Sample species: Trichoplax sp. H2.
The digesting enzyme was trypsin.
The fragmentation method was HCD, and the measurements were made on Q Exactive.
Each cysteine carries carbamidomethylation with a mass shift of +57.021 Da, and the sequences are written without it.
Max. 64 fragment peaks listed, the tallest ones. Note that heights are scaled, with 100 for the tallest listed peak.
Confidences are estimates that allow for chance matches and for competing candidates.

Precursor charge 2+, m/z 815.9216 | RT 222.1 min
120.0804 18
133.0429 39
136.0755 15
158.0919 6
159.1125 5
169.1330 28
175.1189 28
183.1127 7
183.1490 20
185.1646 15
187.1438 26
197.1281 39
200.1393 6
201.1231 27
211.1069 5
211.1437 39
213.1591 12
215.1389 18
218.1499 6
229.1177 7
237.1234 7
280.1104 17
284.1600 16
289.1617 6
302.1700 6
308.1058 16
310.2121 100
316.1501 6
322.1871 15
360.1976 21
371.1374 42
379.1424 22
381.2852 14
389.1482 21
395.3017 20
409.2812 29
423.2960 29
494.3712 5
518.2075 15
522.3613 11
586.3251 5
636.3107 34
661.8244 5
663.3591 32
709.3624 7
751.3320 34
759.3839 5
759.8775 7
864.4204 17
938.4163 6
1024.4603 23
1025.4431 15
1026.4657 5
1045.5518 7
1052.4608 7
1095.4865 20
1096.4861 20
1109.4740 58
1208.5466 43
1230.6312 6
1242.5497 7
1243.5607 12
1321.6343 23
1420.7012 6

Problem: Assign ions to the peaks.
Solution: 120.0804 = imm(F), 133.0429 = imm(C(cam)), 158.0919 = y1-NH3, 175.1189 = y1, 183.1490 = a2, 211.1437 = b2, 289.1617 = y2, 310.2121 = b3, 360.1976 = y3, 395.3017 = a4, 409.2812 = int(PVLV), 423.2960 = b4, 494.3712 = a5, 522.3613 = b5, 663.3591 = y6, 759.3839 = y14^2, 938.4163 = y8, 1052.4608 = y9, 1109.4740 = y10, 1208.5466 = y11, 1321.6343 = y12, 1420.7012 = y13

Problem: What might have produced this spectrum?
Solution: IPVLVGNCDGFVANR (prob. 0.99)
Apparently also in the isolation window: EVCFACIDGQEFR [z=2] - 229.1177 = b2, 322.1871 = y2, 389.1482 = b3, 636.3107 = y5, 751.3320 = y6, 864.4204 = y7, 1095.4865 = y9, 1242.5497 = y10